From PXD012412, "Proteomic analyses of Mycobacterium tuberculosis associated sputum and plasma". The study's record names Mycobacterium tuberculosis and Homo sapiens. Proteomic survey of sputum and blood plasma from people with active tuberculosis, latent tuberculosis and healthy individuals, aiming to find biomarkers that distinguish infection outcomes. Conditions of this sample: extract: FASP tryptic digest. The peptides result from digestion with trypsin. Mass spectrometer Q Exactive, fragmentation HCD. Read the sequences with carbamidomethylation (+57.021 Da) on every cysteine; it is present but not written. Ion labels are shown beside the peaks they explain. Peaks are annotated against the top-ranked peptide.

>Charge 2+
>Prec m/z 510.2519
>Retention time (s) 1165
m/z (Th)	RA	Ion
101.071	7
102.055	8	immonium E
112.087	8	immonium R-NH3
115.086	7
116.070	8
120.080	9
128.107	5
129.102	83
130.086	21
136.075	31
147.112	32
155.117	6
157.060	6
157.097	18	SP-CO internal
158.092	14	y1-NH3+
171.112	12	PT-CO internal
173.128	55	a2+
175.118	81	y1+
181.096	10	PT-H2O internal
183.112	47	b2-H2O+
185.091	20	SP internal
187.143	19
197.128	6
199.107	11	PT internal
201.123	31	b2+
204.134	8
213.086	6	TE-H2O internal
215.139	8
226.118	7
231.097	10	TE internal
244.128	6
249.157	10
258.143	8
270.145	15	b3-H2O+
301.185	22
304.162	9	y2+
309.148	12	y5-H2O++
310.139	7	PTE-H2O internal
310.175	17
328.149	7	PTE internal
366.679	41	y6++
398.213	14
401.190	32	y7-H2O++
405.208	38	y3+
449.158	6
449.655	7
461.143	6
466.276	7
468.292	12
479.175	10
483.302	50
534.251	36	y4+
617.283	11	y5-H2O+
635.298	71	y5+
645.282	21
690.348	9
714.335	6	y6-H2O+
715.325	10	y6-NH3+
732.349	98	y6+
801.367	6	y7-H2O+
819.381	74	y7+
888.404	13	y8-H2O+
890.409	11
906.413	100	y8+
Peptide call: ISSPTETER
Est. probability: 99%
Mods: none; Molecular formula: C41H70N12O18; Monoisotopic mass: 1018.4931 Da; Precursor error: -3.8 ppm; Backbone bonds with an ion: 8 of 8; Protein match: Protein S100-A11 (S100A11, P31949); Protein's organism: Homo sapiens; Measured neutral mass: 1018.489 Da